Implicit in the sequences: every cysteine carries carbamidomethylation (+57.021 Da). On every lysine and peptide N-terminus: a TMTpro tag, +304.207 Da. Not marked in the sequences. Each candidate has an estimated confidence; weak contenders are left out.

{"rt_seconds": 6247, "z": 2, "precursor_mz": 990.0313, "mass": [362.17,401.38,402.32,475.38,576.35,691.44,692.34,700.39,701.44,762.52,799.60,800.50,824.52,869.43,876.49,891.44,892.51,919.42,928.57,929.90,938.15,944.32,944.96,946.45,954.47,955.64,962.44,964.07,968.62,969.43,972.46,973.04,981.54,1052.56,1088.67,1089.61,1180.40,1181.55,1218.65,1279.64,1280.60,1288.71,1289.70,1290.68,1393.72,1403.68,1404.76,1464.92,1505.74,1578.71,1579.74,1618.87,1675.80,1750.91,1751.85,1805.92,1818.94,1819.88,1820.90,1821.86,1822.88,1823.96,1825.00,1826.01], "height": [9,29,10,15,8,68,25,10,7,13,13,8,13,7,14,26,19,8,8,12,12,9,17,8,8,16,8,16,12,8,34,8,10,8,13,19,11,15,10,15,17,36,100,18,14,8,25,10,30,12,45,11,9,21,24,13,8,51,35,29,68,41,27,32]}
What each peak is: 401.38 y3; 700.39 y6; 799.60 y7; 928.57 y8; 1088.67 y9; 1288.71 y11; 1403.68 y12; 362.17 b1; 475.38 b2; 576.35 b3; 691.44 b4; 762.52 b5; 891.44 b6; 1180.40 b8; 1279.64 b9; 1578.71 b12; 402.32 y3 isotope; 692.34 b4 isotope; 800.50 y7 isotope; 892.51 b6 isotope
Assignment: GLTDAECEVLADLLR
Confidence in the match: 90%
Precursor error: +5.8 ppm; Matched intensity: 28%; Bonds covered: 10 of 14; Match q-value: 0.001; Protein's organism: Streptomyces formicae; Measured neutral mass: 1978.048 Da; Peptide ends: one end was not made by the enzyme; Order not shown by the fragments: L10-D12, L13-R15

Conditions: Organism(s): Streptomyces formicae. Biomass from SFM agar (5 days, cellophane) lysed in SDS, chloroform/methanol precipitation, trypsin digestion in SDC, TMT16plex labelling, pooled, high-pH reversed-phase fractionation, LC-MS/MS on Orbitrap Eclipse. Sample details: material: whole-cell biomass; medium: SFM agar; time: 5 days growth. Digestion protease: trypsin. Acquisition details: instrument Orbitrap Eclipse, fragmentation CID. MS2 resolution: low (0.5 m/z tolerance).